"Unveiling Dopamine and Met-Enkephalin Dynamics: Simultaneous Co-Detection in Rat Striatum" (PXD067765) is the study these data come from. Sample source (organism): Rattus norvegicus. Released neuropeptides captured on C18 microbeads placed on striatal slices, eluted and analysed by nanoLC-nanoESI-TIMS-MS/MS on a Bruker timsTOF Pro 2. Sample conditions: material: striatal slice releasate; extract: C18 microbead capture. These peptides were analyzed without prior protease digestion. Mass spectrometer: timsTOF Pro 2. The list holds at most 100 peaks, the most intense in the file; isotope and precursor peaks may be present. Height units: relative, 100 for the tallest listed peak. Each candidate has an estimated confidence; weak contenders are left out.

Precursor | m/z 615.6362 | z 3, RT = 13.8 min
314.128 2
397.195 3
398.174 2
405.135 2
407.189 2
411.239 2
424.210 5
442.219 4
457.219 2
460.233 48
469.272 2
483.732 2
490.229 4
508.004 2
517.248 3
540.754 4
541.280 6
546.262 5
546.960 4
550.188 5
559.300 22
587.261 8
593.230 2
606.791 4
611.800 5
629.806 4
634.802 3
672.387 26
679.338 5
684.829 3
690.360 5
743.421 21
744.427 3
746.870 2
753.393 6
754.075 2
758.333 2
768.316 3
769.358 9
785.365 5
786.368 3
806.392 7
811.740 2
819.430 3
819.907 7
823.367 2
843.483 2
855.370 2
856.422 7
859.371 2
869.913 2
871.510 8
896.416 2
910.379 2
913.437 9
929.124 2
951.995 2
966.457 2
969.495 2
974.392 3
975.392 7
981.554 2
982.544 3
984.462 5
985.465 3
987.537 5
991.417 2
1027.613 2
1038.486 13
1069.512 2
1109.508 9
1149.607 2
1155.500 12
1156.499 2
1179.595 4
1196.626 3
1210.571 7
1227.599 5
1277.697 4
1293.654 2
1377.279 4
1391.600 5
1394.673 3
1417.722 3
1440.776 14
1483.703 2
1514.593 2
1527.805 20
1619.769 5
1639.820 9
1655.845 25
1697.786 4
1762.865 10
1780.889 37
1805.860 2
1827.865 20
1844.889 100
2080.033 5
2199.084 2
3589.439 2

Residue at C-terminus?
K = lysine.

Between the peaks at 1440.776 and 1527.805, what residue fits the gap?
Observed 87.029, residue mass 87.032, matched to serine (S).

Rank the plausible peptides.
[+42.0106]-M[+15.9949]QSYKYDKAIVPESK
Posterior probability: 0.99

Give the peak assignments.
{"460.233": "y4", "559.300": "y5", "672.387": "y6", "743.421": "y7", "871.510": "y8", "1149.607": "y10", "1277.697": "y11", "1440.776": "y12", "1527.805": "y13", "1655.845": "y14", "405.135": "b3", "859.371": "b6", "974.392": "b7", "587.261": "b9^2", "806.392": "b13^2", "442.219": "y4-H2O", "541.280": "y5-H2O", "969.495": "y9-NH3", "819.430": "y14-H2O^2", "819.907": "y14-NH3^2", "550.188": "b4-H2O", "910.379": "b7-CH4SO", "1038.486": "b8-CH4SO", "1109.508": "b9-CH4SO", "1155.500": "b9-H2O", "634.802": "b10-H2O^2", "684.829": "b11-NH3^2", "1844.889": "p", "314.128": "int. PES", "407.189": "int. KYD", "744.427": "y7 13C", "1156.499": "b9-H2O 13C"}